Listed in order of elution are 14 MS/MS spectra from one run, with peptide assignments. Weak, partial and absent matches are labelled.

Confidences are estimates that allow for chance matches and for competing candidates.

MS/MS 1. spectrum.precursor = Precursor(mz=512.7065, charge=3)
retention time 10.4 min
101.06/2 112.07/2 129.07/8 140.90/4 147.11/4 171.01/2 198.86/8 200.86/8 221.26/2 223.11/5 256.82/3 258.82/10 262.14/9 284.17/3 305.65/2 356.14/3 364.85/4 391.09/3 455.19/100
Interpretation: not identified

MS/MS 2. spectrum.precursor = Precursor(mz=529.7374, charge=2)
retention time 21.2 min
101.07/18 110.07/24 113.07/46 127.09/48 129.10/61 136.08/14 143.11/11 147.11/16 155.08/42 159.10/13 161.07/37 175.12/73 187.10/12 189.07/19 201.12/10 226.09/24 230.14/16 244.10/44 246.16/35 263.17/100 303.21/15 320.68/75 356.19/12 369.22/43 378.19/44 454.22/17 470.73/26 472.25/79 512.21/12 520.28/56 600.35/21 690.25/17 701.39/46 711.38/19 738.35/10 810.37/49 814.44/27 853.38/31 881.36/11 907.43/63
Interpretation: GMDDDRPPR - strong
Monoisotopic mass: 1057.4611 Da | Precursor mass error: -0.8 ppm | Share of listed intensity explained: 31%
Explained peaks:
y1	175.12
b2	189.07
y4(2+)	263.17
y5(2+)	320.68
y3	369.22
y6(2+)	378.19
b6	690.25
y6-NH3	738.35
y7-NH3	853.38

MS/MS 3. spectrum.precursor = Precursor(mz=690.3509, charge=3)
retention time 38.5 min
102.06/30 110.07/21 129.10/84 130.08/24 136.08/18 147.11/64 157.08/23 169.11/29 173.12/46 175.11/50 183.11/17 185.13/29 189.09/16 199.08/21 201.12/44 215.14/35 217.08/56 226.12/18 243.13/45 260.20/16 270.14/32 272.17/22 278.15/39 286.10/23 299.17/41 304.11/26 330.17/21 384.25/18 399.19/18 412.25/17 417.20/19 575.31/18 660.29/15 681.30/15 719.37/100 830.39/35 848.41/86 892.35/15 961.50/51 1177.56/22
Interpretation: unidentified

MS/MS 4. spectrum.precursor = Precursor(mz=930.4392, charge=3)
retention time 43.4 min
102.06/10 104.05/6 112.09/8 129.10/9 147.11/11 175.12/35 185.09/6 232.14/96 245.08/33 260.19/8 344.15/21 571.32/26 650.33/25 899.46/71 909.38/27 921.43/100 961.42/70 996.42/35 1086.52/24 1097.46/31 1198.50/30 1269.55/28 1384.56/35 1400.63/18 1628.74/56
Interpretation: unassigned

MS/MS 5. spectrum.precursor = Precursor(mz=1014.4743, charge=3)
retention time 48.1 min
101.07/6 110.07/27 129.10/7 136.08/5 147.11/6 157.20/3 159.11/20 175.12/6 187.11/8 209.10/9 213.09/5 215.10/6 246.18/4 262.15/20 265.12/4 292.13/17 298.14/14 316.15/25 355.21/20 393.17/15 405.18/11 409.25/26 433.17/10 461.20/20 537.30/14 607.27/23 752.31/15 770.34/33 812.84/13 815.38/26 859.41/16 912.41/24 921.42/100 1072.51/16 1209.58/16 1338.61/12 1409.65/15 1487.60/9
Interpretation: not identified

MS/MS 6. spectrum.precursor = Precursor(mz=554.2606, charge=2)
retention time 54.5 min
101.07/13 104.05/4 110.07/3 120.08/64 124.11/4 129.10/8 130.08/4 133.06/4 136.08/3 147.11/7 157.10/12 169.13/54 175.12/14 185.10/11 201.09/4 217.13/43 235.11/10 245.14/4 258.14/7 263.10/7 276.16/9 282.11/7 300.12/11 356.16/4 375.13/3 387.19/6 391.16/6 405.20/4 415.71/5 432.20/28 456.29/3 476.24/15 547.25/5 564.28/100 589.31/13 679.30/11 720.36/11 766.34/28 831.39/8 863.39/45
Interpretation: LMPSDPYER - strong
Monoisotopic mass: 1106.5066 Da | Precursor mass error: +0.0 ppm | Share of listed intensity explained: 42%
Explained peaks:
immonium M	104.05
immonium Y	136.08
y1	175.12
internal PSD	300.12
y7(2+)	432.20
y4-NH3	547.25
y4	564.28
y5	679.30
y6	766.34
y7	863.39

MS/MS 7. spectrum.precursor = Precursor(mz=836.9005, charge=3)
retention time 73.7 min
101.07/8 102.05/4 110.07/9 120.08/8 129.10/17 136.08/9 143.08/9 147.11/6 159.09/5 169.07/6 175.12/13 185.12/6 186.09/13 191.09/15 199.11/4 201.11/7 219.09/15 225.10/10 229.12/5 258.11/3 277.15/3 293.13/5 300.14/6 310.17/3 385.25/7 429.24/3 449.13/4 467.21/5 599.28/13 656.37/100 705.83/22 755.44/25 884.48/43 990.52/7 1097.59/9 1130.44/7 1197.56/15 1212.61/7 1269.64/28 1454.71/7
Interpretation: no peptide assigned

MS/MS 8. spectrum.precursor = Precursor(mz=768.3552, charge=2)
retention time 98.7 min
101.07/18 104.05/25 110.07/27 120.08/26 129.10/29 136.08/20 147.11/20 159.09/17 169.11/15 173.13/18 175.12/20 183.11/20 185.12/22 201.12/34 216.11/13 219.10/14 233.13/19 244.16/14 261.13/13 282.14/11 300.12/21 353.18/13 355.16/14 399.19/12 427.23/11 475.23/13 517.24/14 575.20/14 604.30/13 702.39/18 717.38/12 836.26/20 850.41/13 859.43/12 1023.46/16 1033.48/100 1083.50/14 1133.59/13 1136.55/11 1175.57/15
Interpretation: AGMSGVPADAC[Methylthio]ALAQK - weak
Explained peaks:
a2	101.07
immonium M	104.05
y1	147.11
internal PADA	355.16
y10(2+)	517.24
internal PADAC[Methylthio]A	575.20
y10	1033.48

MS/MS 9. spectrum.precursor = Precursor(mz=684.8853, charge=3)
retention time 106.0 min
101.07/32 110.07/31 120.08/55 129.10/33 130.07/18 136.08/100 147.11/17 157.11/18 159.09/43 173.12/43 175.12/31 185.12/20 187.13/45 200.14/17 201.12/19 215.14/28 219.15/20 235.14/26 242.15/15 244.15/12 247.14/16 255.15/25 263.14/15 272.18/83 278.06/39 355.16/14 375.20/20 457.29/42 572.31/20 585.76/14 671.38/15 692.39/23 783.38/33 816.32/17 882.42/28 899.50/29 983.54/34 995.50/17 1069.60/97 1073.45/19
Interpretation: unidentified

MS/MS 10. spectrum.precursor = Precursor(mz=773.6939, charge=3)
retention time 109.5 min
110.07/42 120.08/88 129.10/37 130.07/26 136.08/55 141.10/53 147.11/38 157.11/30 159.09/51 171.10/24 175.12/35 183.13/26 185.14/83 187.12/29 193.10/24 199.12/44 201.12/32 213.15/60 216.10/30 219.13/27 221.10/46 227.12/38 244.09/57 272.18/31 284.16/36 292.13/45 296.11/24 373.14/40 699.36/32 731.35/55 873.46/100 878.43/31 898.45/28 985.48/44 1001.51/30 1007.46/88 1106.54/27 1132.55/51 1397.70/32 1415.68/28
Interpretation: NEEVTLSC[Methylthio]PEGLQPSYTHIR - strong
Monoisotopic mass: 2318.0671 Da | Precursor mass error: -3.1 ppm | Share of listed intensity explained: 24%
Explained peaks:
immonium H	110.07
immonium Y	136.08
y1	175.12
a2	216.10
b2	244.09
y12(2+)	699.36
y7	873.46
y8	1001.51
y12	1397.70

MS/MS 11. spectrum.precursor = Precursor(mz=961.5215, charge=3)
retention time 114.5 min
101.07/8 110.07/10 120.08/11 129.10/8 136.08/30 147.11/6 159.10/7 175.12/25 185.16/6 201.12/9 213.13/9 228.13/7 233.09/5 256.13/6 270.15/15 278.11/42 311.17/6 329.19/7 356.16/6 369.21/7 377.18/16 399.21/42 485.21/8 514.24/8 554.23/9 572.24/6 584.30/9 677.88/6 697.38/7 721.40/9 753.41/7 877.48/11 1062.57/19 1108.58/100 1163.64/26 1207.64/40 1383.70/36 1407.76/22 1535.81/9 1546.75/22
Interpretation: unknown

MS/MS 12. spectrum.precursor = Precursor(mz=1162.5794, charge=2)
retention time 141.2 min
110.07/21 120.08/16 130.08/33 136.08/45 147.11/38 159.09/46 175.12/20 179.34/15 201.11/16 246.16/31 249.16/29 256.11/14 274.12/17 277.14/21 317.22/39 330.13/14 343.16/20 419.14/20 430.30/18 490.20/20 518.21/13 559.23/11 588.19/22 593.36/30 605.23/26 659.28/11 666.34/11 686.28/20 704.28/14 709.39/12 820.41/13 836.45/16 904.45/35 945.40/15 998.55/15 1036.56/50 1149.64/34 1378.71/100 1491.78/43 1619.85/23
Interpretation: unassigned

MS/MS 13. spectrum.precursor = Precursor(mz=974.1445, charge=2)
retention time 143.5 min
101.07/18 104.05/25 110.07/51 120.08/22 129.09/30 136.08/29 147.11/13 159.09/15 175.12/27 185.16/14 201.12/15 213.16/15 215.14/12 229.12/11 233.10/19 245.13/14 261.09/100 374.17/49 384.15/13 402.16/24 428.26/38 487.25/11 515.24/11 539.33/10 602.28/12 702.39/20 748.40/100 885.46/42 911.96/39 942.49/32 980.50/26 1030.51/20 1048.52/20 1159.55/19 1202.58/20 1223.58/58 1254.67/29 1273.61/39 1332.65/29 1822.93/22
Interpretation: no peptide assigned

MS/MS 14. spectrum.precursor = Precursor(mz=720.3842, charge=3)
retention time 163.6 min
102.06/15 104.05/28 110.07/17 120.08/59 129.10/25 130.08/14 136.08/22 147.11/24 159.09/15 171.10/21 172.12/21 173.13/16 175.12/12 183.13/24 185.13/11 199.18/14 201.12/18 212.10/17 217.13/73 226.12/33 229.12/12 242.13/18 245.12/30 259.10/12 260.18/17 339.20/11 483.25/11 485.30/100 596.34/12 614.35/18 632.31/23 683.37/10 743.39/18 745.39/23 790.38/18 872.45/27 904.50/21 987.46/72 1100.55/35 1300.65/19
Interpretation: unassigned

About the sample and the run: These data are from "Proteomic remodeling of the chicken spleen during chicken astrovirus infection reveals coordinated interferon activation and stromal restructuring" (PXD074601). The sample under study is from Gallus gallus. Experimental condition: strain: specific-pathogen-free White Leghorn; material: spleen; time: 4 days post-infection. The protease used was trypsin. Data were collected on Q Exactive.